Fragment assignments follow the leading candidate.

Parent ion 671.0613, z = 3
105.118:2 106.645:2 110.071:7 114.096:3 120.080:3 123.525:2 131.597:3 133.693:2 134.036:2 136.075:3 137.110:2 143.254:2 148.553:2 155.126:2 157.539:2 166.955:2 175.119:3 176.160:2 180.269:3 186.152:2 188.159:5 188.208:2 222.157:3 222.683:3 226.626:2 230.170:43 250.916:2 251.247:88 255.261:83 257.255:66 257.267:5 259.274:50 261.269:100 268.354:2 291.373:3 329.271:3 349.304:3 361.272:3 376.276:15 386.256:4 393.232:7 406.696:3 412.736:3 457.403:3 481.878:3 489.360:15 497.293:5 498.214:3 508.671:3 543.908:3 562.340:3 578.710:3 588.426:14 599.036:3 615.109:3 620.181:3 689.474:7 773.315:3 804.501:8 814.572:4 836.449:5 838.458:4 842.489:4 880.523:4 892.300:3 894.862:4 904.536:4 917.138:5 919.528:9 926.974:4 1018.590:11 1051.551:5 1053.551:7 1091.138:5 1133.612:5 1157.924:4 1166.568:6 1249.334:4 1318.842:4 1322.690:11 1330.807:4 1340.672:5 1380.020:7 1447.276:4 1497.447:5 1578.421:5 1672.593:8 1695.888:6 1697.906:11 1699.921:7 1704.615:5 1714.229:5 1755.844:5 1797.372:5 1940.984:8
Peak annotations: 376.28 is y1, 489.36 is y2, 588.43 is y3, 689.47 is y4, 804.50 is y5, 919.53 is y6, 1018.59 is y7, 1133.61 is y8, 393.23 is b1, 497.29 is b4 2+, 1322.69 is b7, 136.08 is immonium Y, 230.17 is cleaved tag
Best candidate: [TMT6plex]-YK[TMT6plex]QDVDDTVLK[TMT6plex]
Estimated confidence: 0.90
Modified residues: a TMT 6/10/11-plex tag on the N-terminus, a TMT 6/10/11-plex tag on K2 and a TMT 6/10/11-plex tag on K11 | Chemical formula: C82[13C]12H154N17[15N]3O27 | Precursor mass error: +0.7 ppm | Matched intensity: 18% | Cleavages seen: 9 of 10 | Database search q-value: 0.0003 | Protein's organism: Mytilus galloprovincialis | Precursor neutral mass: 2010.162 Da

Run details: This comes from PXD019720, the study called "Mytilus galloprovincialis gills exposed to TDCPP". Sample origin: Mytilus galloprovincialis. Gill proteins extracted in urea/thiourea/CHAPS, pooled (4 gills), acetone-precipitated, reduced, alkylated, trypsin-digested, TMT6plex-labelled, high-pH reversed-phase fractionated (8 fractions); nanoLC-MS/MS on an LTQ Orbitrap Elite. Sample details: run type: fraction series; material: gills; mixed conditions: control, solvent control (acetone) and TDCPP 10 µg/L at 7 and 28 days; extract: high pH reversed-phase peptide fraction; fraction: fraction 4. The protein sample was treated with trypsin for digestion. Run on LTQ Orbitrap Elite.